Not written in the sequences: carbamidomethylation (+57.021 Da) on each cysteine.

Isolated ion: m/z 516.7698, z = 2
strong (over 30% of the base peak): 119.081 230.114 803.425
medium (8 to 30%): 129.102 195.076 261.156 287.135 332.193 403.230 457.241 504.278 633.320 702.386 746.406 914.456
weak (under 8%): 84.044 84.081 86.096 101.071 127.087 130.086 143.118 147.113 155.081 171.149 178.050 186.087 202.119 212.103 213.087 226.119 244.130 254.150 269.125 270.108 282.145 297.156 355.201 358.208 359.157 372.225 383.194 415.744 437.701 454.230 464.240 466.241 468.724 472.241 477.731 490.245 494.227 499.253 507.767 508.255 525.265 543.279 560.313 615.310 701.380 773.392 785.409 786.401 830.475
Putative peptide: TQGIETAANK (99%)
Formula: C42H73N13O17; Theoretical neutral mass: 1031.5247 Da; Error: +0.3 ppm; Share of listed intensity explained: 72%; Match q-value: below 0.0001; Observed mass: 1031.525 Da; Order not shown by the fragments: T1-Q2
Ion assignments:
imm E-18: 84.044
imm K-17: 84.081
imm L/I: 86.096
imm Q: 101.071
y1-18: 129.102
y1-17: 130.086
y1: 147.113
int QG: 186.087
a2: 202.119
b2-18: 212.103
b2-17: 213.087
b2: 230.114
y2-17: 244.130
y2: 261.156
b3-18: 269.125
b3-17: 270.108
b3: 287.135
y3: 332.193
b4-17: 383.194
y4: 403.230
y9-18^2: 457.241
y5: 504.278
prec-18^2: 507.767
prec-17^2: 508.255
y6-18: 615.310
y6: 633.320
y7: 746.406
y8-18: 785.409
y8-17: 786.401
y8: 803.425
y9-17: 914.456

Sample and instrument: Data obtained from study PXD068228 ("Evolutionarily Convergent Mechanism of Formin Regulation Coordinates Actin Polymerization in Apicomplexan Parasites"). Sample origin: Toxoplasma gondii ME49. Recorded for this sample: strain: ME49; extract: in-gel tryptic digest. The proteins underwent trypsin digestion. Mass spectrometer used: Orbitrap Eclipse.